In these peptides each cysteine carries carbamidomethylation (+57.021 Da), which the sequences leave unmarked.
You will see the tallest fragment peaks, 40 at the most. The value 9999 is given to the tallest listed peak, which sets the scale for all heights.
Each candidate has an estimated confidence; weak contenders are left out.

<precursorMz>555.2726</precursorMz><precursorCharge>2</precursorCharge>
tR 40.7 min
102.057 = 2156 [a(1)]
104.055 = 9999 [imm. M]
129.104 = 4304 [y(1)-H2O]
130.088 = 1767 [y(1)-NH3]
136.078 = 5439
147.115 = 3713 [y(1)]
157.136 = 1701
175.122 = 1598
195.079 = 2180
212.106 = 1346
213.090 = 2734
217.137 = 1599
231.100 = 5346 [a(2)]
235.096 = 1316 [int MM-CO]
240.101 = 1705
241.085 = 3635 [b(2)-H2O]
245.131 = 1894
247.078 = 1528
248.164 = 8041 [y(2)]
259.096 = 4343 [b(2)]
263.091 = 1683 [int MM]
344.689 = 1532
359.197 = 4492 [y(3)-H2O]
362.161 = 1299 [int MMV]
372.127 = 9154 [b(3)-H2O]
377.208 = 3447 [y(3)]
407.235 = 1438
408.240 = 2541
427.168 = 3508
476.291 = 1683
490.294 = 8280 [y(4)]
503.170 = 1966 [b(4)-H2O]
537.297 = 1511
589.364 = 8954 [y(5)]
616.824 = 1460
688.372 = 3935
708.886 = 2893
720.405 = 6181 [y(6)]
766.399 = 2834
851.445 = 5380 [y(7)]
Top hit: EEMMVIETK, confident
Molecular formula: C46H80N10O17S2; Share of listed intensity explained: 68%; Backbone bonds with an ion: 7 of 8; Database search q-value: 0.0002; Order taken from the database: none

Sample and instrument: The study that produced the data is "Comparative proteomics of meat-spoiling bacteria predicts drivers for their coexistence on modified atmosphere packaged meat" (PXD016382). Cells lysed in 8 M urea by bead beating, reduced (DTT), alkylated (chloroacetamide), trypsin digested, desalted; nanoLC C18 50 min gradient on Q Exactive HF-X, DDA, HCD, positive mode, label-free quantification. Proteolytic enzyme: trypsin. Instrument: Q Exactive HF-X; fragmentation: HCD.